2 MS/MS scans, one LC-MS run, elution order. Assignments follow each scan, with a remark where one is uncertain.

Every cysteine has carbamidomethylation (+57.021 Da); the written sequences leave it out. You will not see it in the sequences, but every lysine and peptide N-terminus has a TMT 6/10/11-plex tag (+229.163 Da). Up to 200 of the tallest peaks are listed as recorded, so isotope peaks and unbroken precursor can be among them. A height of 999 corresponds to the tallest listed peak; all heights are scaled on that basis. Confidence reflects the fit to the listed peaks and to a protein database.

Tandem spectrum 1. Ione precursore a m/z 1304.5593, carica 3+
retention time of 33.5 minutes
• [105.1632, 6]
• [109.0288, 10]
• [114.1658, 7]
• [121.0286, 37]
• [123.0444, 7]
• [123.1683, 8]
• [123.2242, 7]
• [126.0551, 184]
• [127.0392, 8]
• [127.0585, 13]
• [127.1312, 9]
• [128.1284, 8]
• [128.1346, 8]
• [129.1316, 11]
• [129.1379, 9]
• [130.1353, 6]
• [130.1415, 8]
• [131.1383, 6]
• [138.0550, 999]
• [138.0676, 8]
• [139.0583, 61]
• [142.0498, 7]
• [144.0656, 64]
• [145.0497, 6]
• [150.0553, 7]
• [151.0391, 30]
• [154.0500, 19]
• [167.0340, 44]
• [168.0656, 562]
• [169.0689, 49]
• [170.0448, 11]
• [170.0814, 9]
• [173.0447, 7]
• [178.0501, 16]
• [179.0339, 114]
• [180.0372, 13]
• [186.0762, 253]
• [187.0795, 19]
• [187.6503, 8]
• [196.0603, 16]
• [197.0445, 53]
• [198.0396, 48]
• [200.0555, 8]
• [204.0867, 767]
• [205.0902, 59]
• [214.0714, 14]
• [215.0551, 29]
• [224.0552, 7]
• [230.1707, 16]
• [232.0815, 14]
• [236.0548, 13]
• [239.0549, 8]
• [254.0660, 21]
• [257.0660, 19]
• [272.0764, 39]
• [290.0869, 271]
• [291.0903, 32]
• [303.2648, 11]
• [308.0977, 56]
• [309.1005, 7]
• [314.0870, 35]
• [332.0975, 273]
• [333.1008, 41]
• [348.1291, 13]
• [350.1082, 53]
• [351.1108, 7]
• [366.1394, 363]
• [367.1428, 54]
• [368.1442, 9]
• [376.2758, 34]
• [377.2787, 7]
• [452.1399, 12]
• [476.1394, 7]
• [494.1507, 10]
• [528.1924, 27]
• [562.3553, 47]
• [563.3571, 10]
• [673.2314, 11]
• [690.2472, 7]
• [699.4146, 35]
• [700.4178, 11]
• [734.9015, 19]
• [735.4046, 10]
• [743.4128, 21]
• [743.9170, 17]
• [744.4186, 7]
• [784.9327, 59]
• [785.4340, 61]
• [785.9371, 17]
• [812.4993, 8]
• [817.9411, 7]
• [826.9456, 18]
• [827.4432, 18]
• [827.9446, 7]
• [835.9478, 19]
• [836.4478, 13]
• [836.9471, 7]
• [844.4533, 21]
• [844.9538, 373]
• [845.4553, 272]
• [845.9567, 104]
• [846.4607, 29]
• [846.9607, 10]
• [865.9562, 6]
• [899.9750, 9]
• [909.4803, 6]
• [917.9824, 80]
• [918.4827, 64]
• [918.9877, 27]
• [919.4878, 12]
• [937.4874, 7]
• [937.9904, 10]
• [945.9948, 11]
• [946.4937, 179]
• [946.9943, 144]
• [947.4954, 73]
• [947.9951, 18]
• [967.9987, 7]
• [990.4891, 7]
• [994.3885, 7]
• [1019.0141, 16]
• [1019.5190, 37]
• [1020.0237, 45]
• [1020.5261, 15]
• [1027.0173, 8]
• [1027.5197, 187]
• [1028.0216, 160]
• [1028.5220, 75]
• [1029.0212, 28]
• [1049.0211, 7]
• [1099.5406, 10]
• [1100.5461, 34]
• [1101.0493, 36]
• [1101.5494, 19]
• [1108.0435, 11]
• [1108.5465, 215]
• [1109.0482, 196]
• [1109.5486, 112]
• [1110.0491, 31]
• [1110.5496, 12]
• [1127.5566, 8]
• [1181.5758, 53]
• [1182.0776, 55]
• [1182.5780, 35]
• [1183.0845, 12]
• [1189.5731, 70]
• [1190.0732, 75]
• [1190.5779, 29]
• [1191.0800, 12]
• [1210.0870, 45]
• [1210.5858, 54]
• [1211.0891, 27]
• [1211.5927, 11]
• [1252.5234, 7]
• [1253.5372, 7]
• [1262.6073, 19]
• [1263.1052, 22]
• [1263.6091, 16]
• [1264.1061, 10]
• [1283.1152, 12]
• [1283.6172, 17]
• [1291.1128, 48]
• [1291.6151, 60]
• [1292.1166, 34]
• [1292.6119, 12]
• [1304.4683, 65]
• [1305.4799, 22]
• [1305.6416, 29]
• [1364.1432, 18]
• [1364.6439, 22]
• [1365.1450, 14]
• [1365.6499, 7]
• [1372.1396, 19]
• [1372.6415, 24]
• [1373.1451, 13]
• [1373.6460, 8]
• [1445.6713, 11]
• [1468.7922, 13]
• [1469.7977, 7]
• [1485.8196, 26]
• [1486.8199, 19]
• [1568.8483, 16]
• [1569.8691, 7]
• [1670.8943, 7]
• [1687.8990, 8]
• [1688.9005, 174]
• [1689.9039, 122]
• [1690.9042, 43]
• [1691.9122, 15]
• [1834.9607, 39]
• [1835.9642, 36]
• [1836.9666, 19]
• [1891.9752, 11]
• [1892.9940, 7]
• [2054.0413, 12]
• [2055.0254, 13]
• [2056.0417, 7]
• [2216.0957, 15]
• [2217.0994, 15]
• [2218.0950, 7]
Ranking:
* EN[Glycan:HexNAc5Hex4Fuc1NeuGc2]NSIHWK with an M+2 precursor - 90%
What each peak is:
mz,ion
138.0550,HexNAc fragment oxonium
204.0867,HexNAc oxonium
168.0656,HexNAc-2H2O oxonium
844.9538,Y1^2+
366.1394,HexHexNAc oxonium
845.4553,Y1^2+ iso1
290.0869,NeuGc-H2O oxonium
186.0762,HexNAc-H2O oxonium
1108.5465,Y4^2+
1109.0482,Y4^2+ iso1
1027.5197,Y3^2+
946.4937,Y2^2+
1688.9005,Y1
1028.0216,Y3^2+ iso1
946.9943,Y2^2+ iso1
1689.9039,Y1 iso1
1109.5486,Y4^2+ iso2
845.9567,Y1^2+ iso2
917.9824,Y1+Fuc^2+
1028.5220,Y3^2+ iso2
1190.0732,Y5^2+ iso1
947.4954,Y2^2+ iso2
1189.5731,Y5^2+
144.0656,HexNAc fragment oxonium
918.4827,Y1+Fuc^2+ iso1
139.0583,HexNAc fragment oxonium iso1
205.0902,HexNAc oxonium iso1
308.0977,NeuGc oxonium
367.1428,HexHexNAc oxonium iso1
169.0689,HexNAc-2H2O oxonium iso1
562.3553,y2
1020.0237,Y2+Fuc^2+ iso1
1690.9042,Y1 iso2
1834.9607,Y1+Fuc
1019.5190,Y2+Fuc^2+
1835.9642,Y1+Fuc iso1
699.4146,y3
376.2758,y1
291.0903,NeuGc-H2O oxonium iso1
1110.0491,Y4^2+ iso3
1190.5779,Y5^2+ iso2
846.4607,Y1^2+ iso3
1029.0212,Y3^2+ iso3
918.9877,Y1+Fuc^2+ iso2
528.1924,Hex2HexNAc oxonium
1485.8196,Y0
743.4128,Y0^2+
1486.8199,Y0 iso1
187.0795,HexNAc-H2O oxonium iso1
1836.9666,Y1+Fuc iso2
947.9951,Y2^2+ iso3
743.9170,Y0^2+ iso1
230.1707,tag ion
2217.0994,Y4 iso1
1691.9122,Y1 iso3
1020.5261,Y2+Fuc^2+ iso2
2216.0957,Y4
2054.0413,Y3
919.4878,Y1+Fuc^2+ iso3
1191.0800,Y5^2+ iso3
1891.9752,Y2
700.4178,y3 iso1
129.1316,tag reporter
563.3571,y2 iso1
368.1442,HexHexNAc oxonium iso2
129.1379,tag reporter
127.1312,tag reporter
130.1415,tag reporter
128.1346,tag reporter
128.1284,tag reporter
1892.9940,Y2 iso1
309.1005,NeuGc oxonium iso1
744.4186,Y0^2+ iso2
377.2787,y1 iso1
2218.0950,Y4 iso2
130.1353,tag reporter
131.1383,tag reporter

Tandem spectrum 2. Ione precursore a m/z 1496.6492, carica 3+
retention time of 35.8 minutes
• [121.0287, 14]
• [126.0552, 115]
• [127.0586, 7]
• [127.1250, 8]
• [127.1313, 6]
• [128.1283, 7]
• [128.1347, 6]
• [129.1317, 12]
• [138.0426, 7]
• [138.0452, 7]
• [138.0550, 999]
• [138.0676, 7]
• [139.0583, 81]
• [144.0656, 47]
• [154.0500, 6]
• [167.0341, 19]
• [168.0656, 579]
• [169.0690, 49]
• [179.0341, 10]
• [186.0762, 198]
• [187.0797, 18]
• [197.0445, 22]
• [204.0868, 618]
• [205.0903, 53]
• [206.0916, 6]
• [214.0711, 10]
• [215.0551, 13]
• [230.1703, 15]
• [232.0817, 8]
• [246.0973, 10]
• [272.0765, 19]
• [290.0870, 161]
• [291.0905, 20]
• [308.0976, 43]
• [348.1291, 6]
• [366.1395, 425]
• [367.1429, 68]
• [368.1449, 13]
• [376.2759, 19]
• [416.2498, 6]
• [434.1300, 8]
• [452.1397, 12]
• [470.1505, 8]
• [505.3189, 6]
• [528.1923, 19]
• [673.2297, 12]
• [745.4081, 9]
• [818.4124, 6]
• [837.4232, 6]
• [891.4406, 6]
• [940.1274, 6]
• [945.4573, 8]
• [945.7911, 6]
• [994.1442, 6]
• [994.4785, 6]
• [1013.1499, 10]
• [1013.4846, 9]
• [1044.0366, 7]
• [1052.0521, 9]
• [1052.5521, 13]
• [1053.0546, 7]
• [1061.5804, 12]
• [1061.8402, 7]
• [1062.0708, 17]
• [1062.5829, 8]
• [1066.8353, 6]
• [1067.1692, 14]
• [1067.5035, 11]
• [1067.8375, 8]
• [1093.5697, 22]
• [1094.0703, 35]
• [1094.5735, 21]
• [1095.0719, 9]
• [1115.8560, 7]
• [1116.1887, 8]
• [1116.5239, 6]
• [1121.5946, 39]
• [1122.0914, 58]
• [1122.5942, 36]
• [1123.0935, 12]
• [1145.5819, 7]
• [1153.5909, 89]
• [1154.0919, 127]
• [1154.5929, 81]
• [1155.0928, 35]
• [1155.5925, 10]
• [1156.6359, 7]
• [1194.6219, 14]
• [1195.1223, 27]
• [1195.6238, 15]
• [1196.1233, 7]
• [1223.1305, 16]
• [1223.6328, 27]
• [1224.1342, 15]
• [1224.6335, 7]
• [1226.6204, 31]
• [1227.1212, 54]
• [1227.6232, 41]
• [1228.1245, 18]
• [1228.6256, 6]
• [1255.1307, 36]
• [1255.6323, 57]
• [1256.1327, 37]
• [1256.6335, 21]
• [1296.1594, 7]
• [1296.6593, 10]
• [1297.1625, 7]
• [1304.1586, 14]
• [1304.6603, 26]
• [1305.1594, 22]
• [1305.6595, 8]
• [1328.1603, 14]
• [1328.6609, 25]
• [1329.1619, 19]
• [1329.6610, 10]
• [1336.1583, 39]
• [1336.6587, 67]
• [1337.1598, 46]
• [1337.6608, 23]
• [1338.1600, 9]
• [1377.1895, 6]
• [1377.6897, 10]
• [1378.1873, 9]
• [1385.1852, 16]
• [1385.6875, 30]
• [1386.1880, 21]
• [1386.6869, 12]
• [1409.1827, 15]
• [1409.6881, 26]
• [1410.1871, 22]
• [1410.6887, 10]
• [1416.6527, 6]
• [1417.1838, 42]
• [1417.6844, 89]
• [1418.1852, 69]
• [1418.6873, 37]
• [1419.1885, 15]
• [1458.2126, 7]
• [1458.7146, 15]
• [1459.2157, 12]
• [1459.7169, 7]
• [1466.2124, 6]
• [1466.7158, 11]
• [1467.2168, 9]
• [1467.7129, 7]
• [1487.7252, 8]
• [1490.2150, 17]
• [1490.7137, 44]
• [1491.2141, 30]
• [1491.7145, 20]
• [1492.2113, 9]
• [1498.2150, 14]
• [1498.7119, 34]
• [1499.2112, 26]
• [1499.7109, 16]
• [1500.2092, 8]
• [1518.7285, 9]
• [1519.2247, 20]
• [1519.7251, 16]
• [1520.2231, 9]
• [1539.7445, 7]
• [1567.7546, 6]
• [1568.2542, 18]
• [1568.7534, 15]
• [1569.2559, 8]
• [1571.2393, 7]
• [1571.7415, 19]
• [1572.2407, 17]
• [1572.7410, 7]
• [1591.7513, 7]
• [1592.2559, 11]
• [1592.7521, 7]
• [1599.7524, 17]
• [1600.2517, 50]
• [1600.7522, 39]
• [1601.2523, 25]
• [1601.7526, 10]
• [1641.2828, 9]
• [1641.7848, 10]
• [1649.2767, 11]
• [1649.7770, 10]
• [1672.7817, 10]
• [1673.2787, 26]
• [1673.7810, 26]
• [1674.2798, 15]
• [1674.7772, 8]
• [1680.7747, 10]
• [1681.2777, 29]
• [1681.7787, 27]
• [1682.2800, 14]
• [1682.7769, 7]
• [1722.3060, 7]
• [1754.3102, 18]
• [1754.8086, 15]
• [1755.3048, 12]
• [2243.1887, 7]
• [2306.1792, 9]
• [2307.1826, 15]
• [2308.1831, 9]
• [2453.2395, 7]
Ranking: unidentified

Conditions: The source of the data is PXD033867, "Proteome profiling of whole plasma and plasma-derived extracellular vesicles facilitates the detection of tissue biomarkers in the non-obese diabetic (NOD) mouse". Taxon: Mus musculus. Plasma from pre-diabetic NOD mice (a type 1 diabetes model) was profiled as whole depleted plasma and as plasma-derived extracellular vesicle fractions. The aim was to test whether parallel analysis increases proteome depth and helps find tissue-enriched proteins. Recorded for this sample: strain: NOD; fraction: HiRIEF fraction 02. Enzyme: trypsin. The peptide ions were fragmented by HCD; the mass spectrometer was Q Exactive HF.